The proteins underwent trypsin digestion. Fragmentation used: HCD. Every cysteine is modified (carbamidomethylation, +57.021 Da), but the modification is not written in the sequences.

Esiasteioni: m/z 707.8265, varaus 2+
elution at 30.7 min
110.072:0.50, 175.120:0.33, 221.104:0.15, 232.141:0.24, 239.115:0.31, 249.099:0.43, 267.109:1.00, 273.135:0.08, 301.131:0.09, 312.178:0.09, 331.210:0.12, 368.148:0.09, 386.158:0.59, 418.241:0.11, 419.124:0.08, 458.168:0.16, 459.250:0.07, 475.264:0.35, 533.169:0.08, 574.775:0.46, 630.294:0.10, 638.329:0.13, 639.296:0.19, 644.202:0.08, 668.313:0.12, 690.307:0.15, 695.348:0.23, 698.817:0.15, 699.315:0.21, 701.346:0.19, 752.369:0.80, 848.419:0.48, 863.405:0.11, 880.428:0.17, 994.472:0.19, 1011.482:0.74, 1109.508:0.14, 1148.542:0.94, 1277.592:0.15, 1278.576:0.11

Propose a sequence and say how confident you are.
HEHYFNQFHR
Certainty: 0.99

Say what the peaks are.
110.072	Imm-H
175.120	y1
239.115	a2
249.099	b2-H2O
267.109	b2
273.135	HY-CO internal
301.131	HY internal
312.178	y2
386.158	b3-H2O
459.250	y3
574.775	y8++
630.294	y9-H2O++
639.296	y9++
698.817	parent-H2O++
699.315	parent-NH3++
701.346	y5
848.419	y6
1011.482	y7
1148.542	y8
1277.592	y9

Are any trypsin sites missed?
Zero.